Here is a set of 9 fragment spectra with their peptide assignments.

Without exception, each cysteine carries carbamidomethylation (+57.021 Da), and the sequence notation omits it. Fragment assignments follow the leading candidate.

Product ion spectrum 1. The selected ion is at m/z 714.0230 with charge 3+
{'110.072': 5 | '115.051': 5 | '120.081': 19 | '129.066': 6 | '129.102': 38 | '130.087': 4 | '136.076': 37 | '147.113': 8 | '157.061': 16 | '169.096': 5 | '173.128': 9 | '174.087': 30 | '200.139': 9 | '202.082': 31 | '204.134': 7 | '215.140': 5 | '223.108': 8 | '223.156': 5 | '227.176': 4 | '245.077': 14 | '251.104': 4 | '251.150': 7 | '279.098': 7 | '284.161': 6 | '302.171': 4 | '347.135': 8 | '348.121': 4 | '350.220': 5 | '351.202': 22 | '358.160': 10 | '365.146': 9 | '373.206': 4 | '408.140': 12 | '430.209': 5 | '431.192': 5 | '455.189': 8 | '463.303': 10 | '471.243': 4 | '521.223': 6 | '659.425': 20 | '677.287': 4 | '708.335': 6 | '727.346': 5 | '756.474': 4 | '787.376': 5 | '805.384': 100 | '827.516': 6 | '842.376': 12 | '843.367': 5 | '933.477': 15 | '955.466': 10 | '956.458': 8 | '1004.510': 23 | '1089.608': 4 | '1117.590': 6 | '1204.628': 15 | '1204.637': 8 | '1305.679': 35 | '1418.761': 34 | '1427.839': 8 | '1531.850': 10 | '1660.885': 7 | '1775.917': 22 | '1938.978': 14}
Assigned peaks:
115.051,internal-GG
120.081,imm F
129.066,internal-GA
129.102,y1-H2O
130.087,y1-NH3
136.076,imm Y
147.113,y1
174.087,a2
200.139,internal-AK
202.082,b2
204.134,y2
215.140,internal-LT
223.108,internal-SY-CO
227.176,internal-IL
245.077,internal-DE
251.104,internal-SY
279.098,internal-YD
284.161,internal-LTS-H2O
302.171,internal-LTS
347.135,b3-H2O
348.121,b3-NH3
351.202,y3
358.160,internal-DEI
365.146,b3
373.206,internal-TSLA
408.140,internal-YDE
455.189,internal-PGGGAD
471.243,internal-DEIL
521.223,internal-YDEI
708.335,y8
787.376,y9-H2O
805.384,y9
933.477,y10
1004.510,y11
1117.590,y12
1204.628,y13
1305.679,y14
1418.761,y15
1531.850,y16
1660.885,y17
1775.917,y18
1938.978,y19
Possible sequences:
* NSYDEILTSLAKPGGGADFGK [0.99]
Calculated mass: 2139.0484 Da; Precursor error: -0.6 ppm; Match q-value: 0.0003; Protein's organism: Brachypodium distachyon; Precursor neutral mass: 2139.047 Da

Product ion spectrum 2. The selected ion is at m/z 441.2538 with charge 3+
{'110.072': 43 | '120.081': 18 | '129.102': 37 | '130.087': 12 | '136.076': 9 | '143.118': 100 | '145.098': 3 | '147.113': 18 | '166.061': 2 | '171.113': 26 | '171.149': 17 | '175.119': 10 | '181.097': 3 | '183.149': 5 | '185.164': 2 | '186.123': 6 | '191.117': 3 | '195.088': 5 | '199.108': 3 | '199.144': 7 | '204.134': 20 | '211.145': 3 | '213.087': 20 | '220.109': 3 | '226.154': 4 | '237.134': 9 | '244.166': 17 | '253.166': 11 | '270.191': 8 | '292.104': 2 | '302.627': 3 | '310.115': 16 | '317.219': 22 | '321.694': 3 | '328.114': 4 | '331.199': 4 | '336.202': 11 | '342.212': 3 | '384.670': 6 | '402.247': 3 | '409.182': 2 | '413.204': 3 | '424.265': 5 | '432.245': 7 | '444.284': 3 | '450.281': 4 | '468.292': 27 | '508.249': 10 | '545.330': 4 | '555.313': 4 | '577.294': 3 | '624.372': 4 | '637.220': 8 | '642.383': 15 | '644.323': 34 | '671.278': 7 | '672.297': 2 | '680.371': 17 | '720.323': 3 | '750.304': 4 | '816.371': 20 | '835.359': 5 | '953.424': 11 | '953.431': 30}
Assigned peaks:
129.102,y1-H2O
130.087,y1-NH3
147.113,y1
175.119,b3-H2O 2+
226.154,y2-H2O
244.166,y2
253.166,b2-NH3
270.191,b2
321.694,y6 2+
331.199,y3
444.284,y4
450.281,b4-H2O
468.292,b4
545.330,y5
624.372,y6-H2O
642.383,y6
680.371,b6
Possible sequences:
* LRPTPDPTLSPK [0.99]
Calculated mass: 1320.7402 Da; Precursor error: -0.4 ppm; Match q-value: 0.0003; Protein's organism: Brachypodium distachyon; Precursor neutral mass: 1320.740 Da

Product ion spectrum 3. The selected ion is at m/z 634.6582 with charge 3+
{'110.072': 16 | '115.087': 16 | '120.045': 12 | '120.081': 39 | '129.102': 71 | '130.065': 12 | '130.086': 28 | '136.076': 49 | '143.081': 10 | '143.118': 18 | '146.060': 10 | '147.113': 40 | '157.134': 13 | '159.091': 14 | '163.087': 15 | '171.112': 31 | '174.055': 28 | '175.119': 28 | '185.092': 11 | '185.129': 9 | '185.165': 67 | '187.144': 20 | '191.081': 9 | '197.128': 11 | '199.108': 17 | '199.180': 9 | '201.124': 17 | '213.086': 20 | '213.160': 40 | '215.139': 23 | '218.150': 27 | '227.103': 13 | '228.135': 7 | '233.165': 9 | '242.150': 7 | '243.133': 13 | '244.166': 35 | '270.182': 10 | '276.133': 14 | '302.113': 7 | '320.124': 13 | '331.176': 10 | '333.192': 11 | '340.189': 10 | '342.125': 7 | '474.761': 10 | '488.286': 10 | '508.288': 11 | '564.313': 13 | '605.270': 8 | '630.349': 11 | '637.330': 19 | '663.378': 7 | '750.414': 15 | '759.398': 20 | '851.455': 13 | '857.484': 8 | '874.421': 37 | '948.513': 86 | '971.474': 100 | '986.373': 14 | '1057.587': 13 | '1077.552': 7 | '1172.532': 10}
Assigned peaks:
120.081,imm F
129.102,y1-H2O
130.086,y1-NH3
147.113,y1
185.165,a2
201.124,y2-NH3
213.160,b2
218.150,y2
242.150,internal-LGA
270.182,b3
276.133,internal-GAF
488.286,b5
630.349,y6
759.398,y7
874.421,y8
971.474,y9
1172.532,y12
Possible sequences:
* VLGAFLEGGSPDENNAIAK [0.99]
Calculated mass: 1900.9531 Da; Precursor error: -0.2 ppm; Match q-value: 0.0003; Protein's organism: Brachypodium distachyon; Precursor neutral mass: 1900.953 Da

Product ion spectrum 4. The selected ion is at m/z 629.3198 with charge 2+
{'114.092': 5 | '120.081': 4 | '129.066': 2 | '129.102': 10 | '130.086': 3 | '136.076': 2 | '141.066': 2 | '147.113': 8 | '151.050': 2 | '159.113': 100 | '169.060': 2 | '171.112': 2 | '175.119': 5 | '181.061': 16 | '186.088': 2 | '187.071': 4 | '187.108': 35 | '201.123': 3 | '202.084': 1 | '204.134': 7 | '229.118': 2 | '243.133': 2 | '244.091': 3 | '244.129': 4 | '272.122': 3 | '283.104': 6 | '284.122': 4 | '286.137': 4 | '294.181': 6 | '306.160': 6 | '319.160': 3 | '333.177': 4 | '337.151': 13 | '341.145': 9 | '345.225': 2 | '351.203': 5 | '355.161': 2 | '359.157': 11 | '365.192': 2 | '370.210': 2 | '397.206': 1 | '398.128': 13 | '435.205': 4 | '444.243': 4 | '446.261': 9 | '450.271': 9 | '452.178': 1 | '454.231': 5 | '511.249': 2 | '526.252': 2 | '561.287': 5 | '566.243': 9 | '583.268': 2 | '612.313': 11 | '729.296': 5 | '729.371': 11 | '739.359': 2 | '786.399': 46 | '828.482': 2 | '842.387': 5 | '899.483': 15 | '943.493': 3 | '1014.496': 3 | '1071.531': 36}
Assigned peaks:
129.102,y1-H2O
130.086,y1-NH3
147.113,y1
159.113,a2
171.112,internal-LG
187.071,internal-AD
187.108,b2
201.123,internal-DL-CO
204.134,y2
229.118,internal-DL
243.133,internal-LE
244.129,b3
272.122,internal-VGD
284.122,internal-PAD
286.137,internal-GDL
333.177,y3
341.145,b4-H2O
359.157,b4
365.192,y7 2+
397.206,internal-PADL
446.261,y4
454.231,b5-H2O
511.249,b6-H2O
526.252,internal-PADLE
561.287,y5
583.268,internal-PADLEG
729.371,y7
786.399,y8
899.483,y9
1071.531,y11
Possible sequences:
* SVGDLGPADLEGK [0.99]
Calculated mass: 1256.6248 Da; Precursor error: +0.2 ppm; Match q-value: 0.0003; Protein's organism: Brachypodium distachyon; Precursor neutral mass: 1256.625 Da

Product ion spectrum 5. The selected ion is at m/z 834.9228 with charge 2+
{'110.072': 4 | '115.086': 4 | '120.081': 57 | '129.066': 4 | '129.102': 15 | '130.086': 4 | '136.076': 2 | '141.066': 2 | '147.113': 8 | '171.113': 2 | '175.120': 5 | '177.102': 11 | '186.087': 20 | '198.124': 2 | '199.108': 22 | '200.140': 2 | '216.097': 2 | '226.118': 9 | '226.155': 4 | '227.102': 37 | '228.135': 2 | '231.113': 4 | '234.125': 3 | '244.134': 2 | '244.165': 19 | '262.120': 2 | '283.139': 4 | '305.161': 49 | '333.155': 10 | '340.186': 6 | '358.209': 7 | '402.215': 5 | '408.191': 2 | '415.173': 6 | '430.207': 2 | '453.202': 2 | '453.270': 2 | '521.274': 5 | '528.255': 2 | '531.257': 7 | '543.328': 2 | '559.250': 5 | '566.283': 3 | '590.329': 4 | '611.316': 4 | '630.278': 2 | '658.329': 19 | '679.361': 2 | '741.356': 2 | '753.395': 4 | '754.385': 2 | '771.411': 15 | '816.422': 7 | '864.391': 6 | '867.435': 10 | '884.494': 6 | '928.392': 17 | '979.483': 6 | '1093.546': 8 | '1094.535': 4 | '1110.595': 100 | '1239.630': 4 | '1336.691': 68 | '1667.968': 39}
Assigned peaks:
110.072,imm H
120.081,imm F
129.066,b2
129.102,y1-H2O
130.086,y1-NH3
136.076,imm Y
147.113,y1
186.087,b3
199.108,internal-PE-CO
226.155,y2-H2O
227.102,internal-PE
244.165,y2
262.120,internal-GGF
305.161,a4
333.155,b4
340.186,internal-PEI
358.209,y3
402.215,a5
415.173,internal-HYN
430.207,b5
453.270,internal-PEII
521.274,y4
528.255,internal-IHYN
531.257,a6
559.250,b6
566.283,internal-PEPEI
590.329,internal-PEIIH
611.316,y10-H2O 2+
658.329,y5
679.361,internal-PEPEII
753.395,internal-PEIIHY
754.385,y6-NH3
771.411,y6
884.494,y7
1110.595,y9
1239.630,y10
1336.691,y11
Possible sequences:
* AGGFPEPEIIHYNPK [0.99]
Calculated mass: 1667.8308 Da; Precursor error: +0.2 ppm; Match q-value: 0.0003; Protein's organism: Brachypodium distachyon; Precursor neutral mass: 1667.831 Da

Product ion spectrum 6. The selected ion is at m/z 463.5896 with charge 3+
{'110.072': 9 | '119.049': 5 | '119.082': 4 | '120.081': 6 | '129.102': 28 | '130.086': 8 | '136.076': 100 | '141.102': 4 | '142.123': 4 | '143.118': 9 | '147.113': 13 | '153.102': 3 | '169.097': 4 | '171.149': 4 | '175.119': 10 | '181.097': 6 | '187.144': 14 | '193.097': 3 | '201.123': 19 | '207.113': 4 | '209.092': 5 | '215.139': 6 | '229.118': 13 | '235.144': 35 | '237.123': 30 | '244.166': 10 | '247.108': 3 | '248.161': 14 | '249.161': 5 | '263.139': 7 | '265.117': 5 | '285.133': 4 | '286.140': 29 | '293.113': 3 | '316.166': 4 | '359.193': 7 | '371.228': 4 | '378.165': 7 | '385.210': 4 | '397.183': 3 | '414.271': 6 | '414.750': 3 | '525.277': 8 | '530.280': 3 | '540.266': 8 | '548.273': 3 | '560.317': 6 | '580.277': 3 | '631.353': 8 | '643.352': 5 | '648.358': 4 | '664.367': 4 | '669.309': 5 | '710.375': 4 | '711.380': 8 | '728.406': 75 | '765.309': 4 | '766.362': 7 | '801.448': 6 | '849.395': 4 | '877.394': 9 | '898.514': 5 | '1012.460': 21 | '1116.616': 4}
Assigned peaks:
129.102,y1-H2O
130.086,y1-NH3
136.076,imm Y
141.102,internal-PA-CO
147.113,y1
169.097,internal-PA
201.123,internal-DI-CO
229.118,internal-DI
235.144,a2
263.139,b2
286.140,internal-DIG
378.165,b3
385.210,internal-VDIG
397.183,internal-PANN
525.277,internal-PANNK
548.273,b5
560.317,y5
631.353,y6
711.380,y7-NH3
728.406,y7
898.514,y9
Possible sequences:
* YVDIGIPANNKGK [0.99]
Calculated mass: 1387.7460 Da; Precursor error: +0.7 ppm; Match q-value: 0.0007; Precursor neutral mass: 1387.747 Da

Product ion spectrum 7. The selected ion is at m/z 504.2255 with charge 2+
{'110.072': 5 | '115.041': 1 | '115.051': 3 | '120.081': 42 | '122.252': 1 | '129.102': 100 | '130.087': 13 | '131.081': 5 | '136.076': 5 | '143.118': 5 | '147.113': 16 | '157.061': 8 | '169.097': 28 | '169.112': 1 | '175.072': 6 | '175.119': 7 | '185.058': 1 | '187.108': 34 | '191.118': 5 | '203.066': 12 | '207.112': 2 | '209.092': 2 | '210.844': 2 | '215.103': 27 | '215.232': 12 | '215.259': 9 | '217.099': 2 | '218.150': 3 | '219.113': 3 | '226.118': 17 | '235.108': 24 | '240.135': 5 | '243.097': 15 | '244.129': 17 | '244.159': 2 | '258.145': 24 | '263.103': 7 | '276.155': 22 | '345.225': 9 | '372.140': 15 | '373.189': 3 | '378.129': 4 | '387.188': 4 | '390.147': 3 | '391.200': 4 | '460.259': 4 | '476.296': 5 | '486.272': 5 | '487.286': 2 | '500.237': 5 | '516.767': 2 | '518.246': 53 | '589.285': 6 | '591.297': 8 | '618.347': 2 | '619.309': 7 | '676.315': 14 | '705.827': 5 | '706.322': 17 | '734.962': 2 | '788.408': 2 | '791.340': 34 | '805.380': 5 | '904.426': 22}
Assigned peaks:
175.072,a2
175.119,y1
185.058,b2-H2O
203.066,b2
345.225,y3
460.259,y4
591.297,y5
706.322,y6
805.380,y7
Possible sequences:
* SDVDMDGIR [0.90]
Calculated mass: 1006.4390 Da; Precursor error: -2.5 ppm; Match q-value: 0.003; Protein's organism: Brachypodium distachyon; Precursor neutral mass: 1006.436 Da

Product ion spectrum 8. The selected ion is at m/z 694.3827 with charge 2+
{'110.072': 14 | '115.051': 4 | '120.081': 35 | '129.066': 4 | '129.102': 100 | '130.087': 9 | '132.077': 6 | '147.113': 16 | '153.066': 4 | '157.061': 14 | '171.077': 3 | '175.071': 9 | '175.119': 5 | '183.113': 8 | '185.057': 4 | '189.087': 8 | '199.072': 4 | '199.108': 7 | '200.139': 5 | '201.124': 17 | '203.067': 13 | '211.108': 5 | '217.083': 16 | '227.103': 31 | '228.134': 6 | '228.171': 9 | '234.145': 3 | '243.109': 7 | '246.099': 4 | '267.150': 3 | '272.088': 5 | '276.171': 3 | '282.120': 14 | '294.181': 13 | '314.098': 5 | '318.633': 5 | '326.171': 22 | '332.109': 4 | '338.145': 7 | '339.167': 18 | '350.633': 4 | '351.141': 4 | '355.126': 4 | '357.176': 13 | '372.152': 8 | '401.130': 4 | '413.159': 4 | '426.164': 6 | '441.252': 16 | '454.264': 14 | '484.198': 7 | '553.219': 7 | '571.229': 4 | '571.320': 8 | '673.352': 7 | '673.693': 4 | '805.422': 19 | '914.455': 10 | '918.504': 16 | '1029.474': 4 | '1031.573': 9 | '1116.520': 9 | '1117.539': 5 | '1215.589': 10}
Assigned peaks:
110.072,imm H
120.081,imm F
129.102,y1-H2O
130.087,y1-NH3
147.113,y1
201.124,a2
211.108,b2-H2O
234.145,y2
339.167,b3-H2O
357.176,b3
571.320,y5
805.422,y7
918.504,y8
Possible sequences:
* EVQLISFHTVSK [0.99]
Calculated mass: 1386.7507 Da; Precursor error: +0.1 ppm; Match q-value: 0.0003; Protein's organism: Brachypodium distachyon; Precursor neutral mass: 1386.751 Da

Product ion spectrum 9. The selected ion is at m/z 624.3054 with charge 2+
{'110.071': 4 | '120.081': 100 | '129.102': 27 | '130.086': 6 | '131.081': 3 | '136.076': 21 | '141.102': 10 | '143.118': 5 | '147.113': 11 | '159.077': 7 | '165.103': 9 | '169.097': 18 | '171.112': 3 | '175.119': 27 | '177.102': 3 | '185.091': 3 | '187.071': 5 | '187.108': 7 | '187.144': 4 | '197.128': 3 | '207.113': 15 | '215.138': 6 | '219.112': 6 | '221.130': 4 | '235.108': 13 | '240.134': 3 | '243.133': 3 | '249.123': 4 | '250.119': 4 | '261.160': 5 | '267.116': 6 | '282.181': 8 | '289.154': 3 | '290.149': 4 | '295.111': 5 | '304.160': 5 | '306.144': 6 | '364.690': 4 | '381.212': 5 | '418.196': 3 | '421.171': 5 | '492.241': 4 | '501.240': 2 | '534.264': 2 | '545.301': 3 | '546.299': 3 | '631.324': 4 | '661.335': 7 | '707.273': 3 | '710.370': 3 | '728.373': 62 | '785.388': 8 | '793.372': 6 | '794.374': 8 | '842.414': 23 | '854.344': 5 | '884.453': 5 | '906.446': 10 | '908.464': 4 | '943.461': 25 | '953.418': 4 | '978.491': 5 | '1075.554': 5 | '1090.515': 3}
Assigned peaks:
120.081,imm F
136.076,imm Y
159.077,internal-EG-CO
175.119,y1
187.071,internal-EG
197.128,internal-VP
207.113,a2
235.108,b2
290.149,y2
364.690,y6 2+
421.171,b4
534.264,y4
631.324,y5
710.370,y6-H2O
728.373,y6
884.453,y8
Possible sequences:
* AYEGVPPPFDR [0.99]
Calculated mass: 1246.5982 Da; Precursor error: -1.6 ppm; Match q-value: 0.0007; Protein's organism: Brachypodium distachyon; Precursor neutral mass: 1246.596 Da

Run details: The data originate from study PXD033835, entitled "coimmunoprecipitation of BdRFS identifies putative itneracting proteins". This one is from Brachypodium distachyon. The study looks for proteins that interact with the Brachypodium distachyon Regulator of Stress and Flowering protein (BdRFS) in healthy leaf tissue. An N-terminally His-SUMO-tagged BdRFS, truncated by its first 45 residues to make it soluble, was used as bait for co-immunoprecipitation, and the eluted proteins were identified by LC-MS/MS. Peptides were generated by digestion with trypsin. What were the spectra measured on? Q Exactive HF. Charge deconvolution was applied to those fragments whose charge was readable.